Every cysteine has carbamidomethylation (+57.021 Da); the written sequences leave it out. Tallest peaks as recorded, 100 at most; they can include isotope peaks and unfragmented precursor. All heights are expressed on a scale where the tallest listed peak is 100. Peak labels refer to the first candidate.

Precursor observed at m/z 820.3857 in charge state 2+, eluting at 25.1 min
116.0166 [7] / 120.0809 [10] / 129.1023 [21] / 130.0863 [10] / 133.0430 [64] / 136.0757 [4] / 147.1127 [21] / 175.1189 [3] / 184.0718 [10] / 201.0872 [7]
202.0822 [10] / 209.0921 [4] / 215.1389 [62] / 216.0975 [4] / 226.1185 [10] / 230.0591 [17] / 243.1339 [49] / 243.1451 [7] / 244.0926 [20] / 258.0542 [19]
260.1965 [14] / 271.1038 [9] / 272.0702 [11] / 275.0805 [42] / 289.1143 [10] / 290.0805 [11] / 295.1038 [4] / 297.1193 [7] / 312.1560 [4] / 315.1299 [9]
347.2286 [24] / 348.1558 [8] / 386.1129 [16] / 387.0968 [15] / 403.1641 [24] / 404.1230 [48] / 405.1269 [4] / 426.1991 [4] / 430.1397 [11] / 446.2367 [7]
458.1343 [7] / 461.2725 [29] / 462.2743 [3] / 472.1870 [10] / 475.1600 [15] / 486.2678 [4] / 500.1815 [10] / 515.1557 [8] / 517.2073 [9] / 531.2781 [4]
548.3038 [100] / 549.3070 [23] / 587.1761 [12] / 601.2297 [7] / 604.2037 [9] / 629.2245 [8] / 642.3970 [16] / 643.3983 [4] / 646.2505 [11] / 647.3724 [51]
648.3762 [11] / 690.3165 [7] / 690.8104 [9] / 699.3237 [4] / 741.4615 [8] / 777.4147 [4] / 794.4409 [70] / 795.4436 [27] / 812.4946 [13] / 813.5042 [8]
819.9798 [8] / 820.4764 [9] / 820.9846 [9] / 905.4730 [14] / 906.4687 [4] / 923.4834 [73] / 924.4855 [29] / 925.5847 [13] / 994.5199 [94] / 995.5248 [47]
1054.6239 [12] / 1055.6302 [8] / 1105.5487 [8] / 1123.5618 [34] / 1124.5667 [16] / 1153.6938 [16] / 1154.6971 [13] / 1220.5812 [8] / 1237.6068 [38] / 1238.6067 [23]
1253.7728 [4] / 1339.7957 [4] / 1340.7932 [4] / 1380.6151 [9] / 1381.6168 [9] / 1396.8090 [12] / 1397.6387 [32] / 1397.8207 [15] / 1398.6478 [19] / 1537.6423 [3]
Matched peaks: 147.1127 -> y1; 260.1965 -> y2; 347.2286 -> y3; 461.2725 -> y4; 548.3038 -> y5; 647.3724 -> y6; 794.4409 -> y7; 923.4834 -> y8; 994.5199 -> y9; 1123.5618 -> y10; 1237.6068 -> y11; 1397.6387 -> y12; 699.3237 -> y12²⁺; 243.1339 -> b2; 403.1641 -> b3; 517.2073 -> b4; 646.2505 -> b5; 129.1023 -> y1-H2O; 130.0863 -> y1-NH3; 531.2781 -> y5-NH3; 777.4147 -> y7-NH3; 905.4730 -> y8-H2O; 1105.5487 -> y10-H2O; 1220.5812 -> y11-NH3; 1380.6151 -> y12-NH3; 690.3165 -> y12-H2O²⁺; 690.8104 -> y12-NH3²⁺; 500.1815 -> b4-NH3; 629.2245 -> b5-NH3; 215.1389 -> a2; 184.0718 -> internal-SN-H2O; 201.0872 -> internal-EA; 202.0822 -> internal-SN; 216.0975 -> internal-NE-CO; 244.0926 -> internal-NE; 271.1038 -> internal-SNS-H2O; 272.0702 -> internal-EC-H2O; 275.0805 -> internal-CN; 289.1143 -> internal-SNS; 290.0805 -> internal-EC; 297.1193 -> internal-NEA-H2O; 315.1299 -> internal-NEA; 348.1558 -> internal-AEF; 386.1129 -> internal-ECN-H2O; 404.1230 -> internal-ECN; 475.1600 -> internal-CNEA; 120.0809 -> immonium F; 133.0430 -> immonium C(cam); 405.1269 -> internal-ECN isotope; 462.2743 -> y4 isotope; 549.3070 -> y5 isotope; 648.3762 -> y6 isotope; 795.4436 -> y7 isotope; 906.4687 -> y8-H2O isotope; 924.4855 -> y8 isotope; 995.5248 -> y9 isotope; 1124.5667 -> y10 isotope; 1238.6067 -> y11 isotope; 1381.6168 -> y12-NH3 isotope; 1398.6478 -> y12 isotope
Match: LECNEAEFVSNSLK
Conf.: very high
Also possible: none
PTMs: only the fixed ones; Formula: C69H110N18O26S; Calculated monoisotopic mass: 1638.7559 Da; Explained intensity: 80%; Protein match: Type IV pilus assembly PilZ (Cthe_0888, A3DDU3); Position in protein: 220-233; Species: Acetivibrio thermocellus; Measured neutral mass: 1638.757 Da

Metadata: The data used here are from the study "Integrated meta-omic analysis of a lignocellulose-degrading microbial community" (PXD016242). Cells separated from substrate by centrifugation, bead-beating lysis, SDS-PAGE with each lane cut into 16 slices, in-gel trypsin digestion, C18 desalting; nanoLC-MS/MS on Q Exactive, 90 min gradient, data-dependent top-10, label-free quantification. Proteins were cut into peptides with trypsin. The spectra come from Q Exactive, and fragmentation was by HCD.